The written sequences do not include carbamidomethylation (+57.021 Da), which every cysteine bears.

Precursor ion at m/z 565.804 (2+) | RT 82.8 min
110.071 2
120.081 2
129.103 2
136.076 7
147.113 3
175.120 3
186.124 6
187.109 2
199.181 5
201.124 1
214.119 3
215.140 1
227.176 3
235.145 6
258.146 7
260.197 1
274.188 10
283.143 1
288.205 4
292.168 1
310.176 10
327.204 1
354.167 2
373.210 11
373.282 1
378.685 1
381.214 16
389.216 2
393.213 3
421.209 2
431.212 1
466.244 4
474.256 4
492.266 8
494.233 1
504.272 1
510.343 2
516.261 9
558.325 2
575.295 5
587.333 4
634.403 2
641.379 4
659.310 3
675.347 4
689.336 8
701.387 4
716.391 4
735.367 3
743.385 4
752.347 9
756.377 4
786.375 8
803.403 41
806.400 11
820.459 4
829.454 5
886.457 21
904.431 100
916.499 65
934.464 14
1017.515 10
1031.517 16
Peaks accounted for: {"y1 +R": 175.120, "y2 +V": 274.188, "y3 +D": 389.216, "y4 +W": 575.295, "y5 +N": 689.336, "y7 +TN": 904.431, "y8 +L": 1017.515, "b2 +LL": 227.176, "a2": 199.181}
Best candidate: LLTNNWDVR
Match probability: 99%
Monoisotopic mass: 1129.5880 Da; Cleavages seen: 7 of 8; Stretches of unproven order: T3-N4
Another precursor seems to contribute: NVLSEITPEK [z=2] - y1 147.113, b2 214.119, b3 327.204, y3 373.210, y4 474.256, y8 916.499

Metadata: Organisms in this study: Homo sapiens and Toxoplasma gondii RH. Conditions of this sample: strain: RH AP2XII-1 mAID / AP2XI-2 mAID; material: infected human foreskin fibroblast cells; genotype: AP2XII-1 and AP2XI-2 conditional double knockdown (auxin-inducible degron); treatment: indole-3-acetic acid (AP2 depletion); time: 48 h; medium: DMEM with 10% fetal bovine serum. Protease for the digest: trypsin. Instrument used: Q Exactive HF.